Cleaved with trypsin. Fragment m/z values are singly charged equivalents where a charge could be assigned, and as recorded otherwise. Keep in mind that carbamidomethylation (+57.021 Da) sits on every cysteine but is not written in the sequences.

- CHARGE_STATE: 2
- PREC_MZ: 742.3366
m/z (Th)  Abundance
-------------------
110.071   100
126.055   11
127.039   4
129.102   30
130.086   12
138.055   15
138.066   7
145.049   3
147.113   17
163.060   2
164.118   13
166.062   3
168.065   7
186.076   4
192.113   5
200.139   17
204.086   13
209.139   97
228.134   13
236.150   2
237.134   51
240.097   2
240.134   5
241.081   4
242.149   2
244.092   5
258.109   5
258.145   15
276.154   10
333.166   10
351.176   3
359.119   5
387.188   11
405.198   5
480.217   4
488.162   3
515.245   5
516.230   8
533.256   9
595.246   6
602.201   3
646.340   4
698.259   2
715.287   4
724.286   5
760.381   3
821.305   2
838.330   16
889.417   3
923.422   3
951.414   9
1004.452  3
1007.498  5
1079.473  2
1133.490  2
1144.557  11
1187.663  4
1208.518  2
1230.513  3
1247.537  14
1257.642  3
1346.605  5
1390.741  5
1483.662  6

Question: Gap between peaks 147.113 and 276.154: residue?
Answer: A gap of 129.041 fits glutamate (E), residue mass 129.043.

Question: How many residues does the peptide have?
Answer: 12 residues.

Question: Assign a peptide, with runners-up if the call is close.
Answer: HVNEDENIQEEK
Conf.: 99%

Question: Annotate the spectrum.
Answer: 147.113 y1 +K | 276.154 y2 +E | 405.198 y3 +E | 533.256 y4 +Q | 646.340 y5 +I | 760.381 y6 +N | 889.417 y7 +E | 1004.452 y8 +D | 1133.490 y9 +E | 1247.537 y10 +N | 1346.605 y11 +V | 237.134 b2 +HV | 351.176 b3 +N | 480.217 b4 +E | 595.246 b5 +D | 724.286 b6 +E | 838.330 b7 +N | 951.414 b8 +I | 1079.473 b9 +Q | 1208.518 b10 +E | 129.102 y1-H2O | 130.086 y1-NH3 | 258.145 y2-H2O | 387.188 y3-H2O | 515.245 y4-H2O | 516.230 y4-NH3 | 1230.513 y10-NH3 | 333.166 b3-H2O | 821.305 b7-NH3 | 209.139 a2 | 923.422 a8 | 1483.662 precursor | 200.139 internal NI-CO | 228.134 internal NI | 240.097 internal QE-H2O | 242.149 internal IQ | 244.092 internal NE | 258.109 internal QE | 359.119 internal NED | 488.162 internal NEDE | 110.071 imm(H)

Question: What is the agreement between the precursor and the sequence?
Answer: theoretical_mz=742.3366; error=0.0 ppm.

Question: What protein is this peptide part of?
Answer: SFRICE_006216 (SFRICE_006216, A0A2H1V8W0, Spodoptera frugiperda), residues 325 to 336 (other genes whose proteins hold it: 1).

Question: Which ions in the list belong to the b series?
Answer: b2, b3, b4, b5, b6, b7, b8, b9 and b10.

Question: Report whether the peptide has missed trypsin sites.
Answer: There are none.